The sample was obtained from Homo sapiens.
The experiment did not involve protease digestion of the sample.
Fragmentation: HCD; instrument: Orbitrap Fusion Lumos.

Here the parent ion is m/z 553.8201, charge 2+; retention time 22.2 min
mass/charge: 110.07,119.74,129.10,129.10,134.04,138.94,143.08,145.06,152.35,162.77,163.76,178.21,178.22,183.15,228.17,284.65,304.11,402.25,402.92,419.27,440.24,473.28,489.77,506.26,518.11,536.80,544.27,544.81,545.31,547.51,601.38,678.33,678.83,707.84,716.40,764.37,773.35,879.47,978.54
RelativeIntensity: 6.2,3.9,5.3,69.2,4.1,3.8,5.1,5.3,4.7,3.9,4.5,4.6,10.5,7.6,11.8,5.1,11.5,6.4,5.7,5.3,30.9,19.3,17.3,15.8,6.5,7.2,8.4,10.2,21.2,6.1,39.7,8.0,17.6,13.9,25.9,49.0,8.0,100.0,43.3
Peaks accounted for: 402.25: y3 +INR, 473.28: y4 +A, 601.38: y5 +K, 716.40: y6 +D, 879.47: y7 +Y, 440.24: y7(2+), 978.54: y8 +V, 489.77: y8(2+), 228.17: b2 +KV, 506.26: b4 +YD, 544.81: p-H2O(2+), 545.31: p-NH3(2+)
Assignment: KVYDKAINR
Est. probability: 0.99
Mods: none; Chemical formula: C49H83N15O14; Mass error: +1.1 ppm; Matched intensity: 54%; Backbone bonds with an ion: 6 of 8; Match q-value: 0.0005; Organism: Homo sapiens; Order not shown by the fragments: I7-R9